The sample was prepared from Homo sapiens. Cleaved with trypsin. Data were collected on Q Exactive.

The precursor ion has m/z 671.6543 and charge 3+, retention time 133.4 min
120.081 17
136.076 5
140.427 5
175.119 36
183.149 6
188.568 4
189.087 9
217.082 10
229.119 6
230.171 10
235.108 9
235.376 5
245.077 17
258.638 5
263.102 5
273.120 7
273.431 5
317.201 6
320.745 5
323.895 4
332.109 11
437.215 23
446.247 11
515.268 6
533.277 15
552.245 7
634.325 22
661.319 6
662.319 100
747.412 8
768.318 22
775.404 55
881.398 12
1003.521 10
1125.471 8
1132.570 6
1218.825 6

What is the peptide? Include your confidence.
(tmt)-SESELIDELSEDFDR, 0.99

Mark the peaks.
b4+ (662.319), b5+ (775.404), y1+ (175.119), y3+ (437.215), a4+ (634.325), y6+ (768.318), imm. F (120.081), internal-DE (245.077), b3+ (533.277), y7+ (881.398), internal-SED (332.109), b2+ (446.247), b7+ (1003.521), whole tag (230.171), internal-ES (217.082), internal-DF-CO (235.108), internal-ES-CO (189.087), y9+ (1125.471), a5+ (747.412), y4+ (552.245), y2-NH3+ (273.120), internal-ID (229.119), b3-H2O+ (515.268), b1+ (317.201), b8+ (1132.570), internal-DF (263.102)

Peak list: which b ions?
b1, b2, b3, b4, b5, b7 and b8.